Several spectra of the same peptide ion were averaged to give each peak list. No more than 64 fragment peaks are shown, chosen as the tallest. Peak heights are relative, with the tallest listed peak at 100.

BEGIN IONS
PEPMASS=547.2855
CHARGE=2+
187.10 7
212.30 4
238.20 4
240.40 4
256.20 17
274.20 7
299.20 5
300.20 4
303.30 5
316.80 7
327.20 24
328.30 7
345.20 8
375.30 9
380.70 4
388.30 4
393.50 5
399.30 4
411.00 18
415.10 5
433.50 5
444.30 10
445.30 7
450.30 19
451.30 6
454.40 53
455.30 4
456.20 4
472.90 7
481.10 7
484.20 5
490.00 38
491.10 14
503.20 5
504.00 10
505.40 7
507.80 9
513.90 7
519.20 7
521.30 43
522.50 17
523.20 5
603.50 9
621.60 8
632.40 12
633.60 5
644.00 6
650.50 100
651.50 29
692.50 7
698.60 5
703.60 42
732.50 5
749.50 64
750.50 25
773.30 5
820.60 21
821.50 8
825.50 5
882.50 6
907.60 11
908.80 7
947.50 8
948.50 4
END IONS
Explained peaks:
* 650.50 = y5
* 749.50 = y6
* 454.40 = y8²⁺
* 521.30 = y4
* 490.00 = y9²⁺
* 651.50 = y5 iso1
* 750.50 = y6 iso1
* 327.20 = b4-H2O
* 820.60 = y7
* 450.30 = y3
* 411.00 = y7²⁺
* 256.20 = b3-H2O
* 632.40 = y5-H2O
* 907.60 = y8
* 444.30 = b5
* 375.30 = y6²⁺
* 345.20 = b4
* 947.50 = b9
* 821.50 = y7 iso1
* 187.10 = b2
* 274.20 = b3
* 451.30 = y3 iso1
* 633.60 = y5-H2O iso1
* 732.50 = y6-NH3
* 303.30 = y2
* 948.50 = b9 iso1
Interpretation: DASAVEAFRK - 99%
Mods: none
Cleavages seen: 9 of 9
Taxon: Schizosaccharomyces pombe
Residues whose order the peaks leave open: none

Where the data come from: The sample is from Schizosaccharomyces pombe. The data were collected using CID fragmentation. Fragment m/z values are accurate only to about 0.5.